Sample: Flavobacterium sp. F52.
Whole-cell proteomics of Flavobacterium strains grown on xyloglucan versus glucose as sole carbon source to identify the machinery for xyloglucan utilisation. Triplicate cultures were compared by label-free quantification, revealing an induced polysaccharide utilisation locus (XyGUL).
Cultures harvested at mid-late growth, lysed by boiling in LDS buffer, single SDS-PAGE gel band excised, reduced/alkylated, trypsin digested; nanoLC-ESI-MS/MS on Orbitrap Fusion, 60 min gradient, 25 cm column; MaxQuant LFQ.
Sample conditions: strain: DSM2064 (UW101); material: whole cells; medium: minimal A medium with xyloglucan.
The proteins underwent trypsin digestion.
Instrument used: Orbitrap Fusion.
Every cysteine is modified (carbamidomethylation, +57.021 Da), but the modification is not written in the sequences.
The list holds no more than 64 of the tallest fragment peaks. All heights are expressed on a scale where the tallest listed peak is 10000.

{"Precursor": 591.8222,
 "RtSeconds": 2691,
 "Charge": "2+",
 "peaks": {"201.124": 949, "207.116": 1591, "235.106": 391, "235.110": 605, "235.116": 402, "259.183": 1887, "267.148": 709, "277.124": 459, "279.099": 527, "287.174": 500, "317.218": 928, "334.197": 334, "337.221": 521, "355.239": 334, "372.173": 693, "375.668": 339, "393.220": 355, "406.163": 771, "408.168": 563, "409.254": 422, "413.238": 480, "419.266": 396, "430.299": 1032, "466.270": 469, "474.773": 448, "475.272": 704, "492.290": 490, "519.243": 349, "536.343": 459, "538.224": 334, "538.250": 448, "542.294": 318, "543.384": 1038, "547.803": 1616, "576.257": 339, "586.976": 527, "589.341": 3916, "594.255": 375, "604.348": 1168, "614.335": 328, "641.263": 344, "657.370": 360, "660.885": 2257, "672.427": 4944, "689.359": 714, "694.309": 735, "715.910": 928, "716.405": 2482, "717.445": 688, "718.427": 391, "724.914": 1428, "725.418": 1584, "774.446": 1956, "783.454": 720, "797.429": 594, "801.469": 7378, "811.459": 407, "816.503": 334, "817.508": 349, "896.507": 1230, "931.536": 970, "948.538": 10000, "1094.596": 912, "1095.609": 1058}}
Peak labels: 317.218 y3 +GLK; 430.299 y4 +L; 543.384 y5 +L; 672.427 y6 +E; 801.469 y7 +E; 948.538 y8 +F; 474.773 y8^2; 1095.609 y9 +F; 235.106 b2 +SF; 783.454 y7-18; 372.173 internal EEL; 406.163 internal FEE; 413.238 internal ELLG; 519.243 internal FEEL
Potential peptides:
* SFFEELLGLK	0.99
Modified residues: none | Monoisotopic mass: 1181.6332 Da | Mass error: -2.9 ppm | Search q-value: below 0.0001 | Order taken from the database: G8-K10